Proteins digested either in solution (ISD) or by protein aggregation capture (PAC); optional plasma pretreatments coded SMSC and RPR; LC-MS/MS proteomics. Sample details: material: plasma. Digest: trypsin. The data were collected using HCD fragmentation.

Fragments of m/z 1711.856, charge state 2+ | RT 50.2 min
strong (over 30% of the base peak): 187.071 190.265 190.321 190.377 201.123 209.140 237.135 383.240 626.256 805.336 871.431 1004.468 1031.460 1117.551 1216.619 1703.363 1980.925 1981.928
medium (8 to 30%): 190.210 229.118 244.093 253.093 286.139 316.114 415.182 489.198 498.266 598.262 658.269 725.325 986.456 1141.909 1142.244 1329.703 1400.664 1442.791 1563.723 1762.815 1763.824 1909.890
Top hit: DLGEENFKALVLIAFAQYLQQC(+57.02)PFEDHVK
Confidence: 99%
Elemental formula: C157H236N38O46S
Calculated mass: 3421.7017 Da
Backbone bonds with an ion: 18 of 28
Residues whose order the peaks leave open: D1-L2, E5-N6, K8-A9, A16-Q17, L19-Q21, P23-E25, H27-K29
Marked peaks:
internal GE	187.071
a2	201.123
internal HV-CO	209.140
b2	229.118
internal HV	237.135
internal EN	244.093
internal DH	253.093
b3	286.139
internal GEE	316.114
y3	383.240
b4	415.182
internal PFED	489.198
y4	498.266
internal PFEDH	626.256
b6	658.269
internal PFEDHV	725.325
b7	805.336
y7	871.431
b9-H2O	986.456
b9	1004.468
y8	1031.460
b10	1117.551
b11	1216.619
b12	1329.703
y11	1400.664
b13	1442.791
y12	1563.723
y14	1762.815
y14 iso1	1763.824
y15	1909.890
y16	1980.925
y16 iso1	1981.928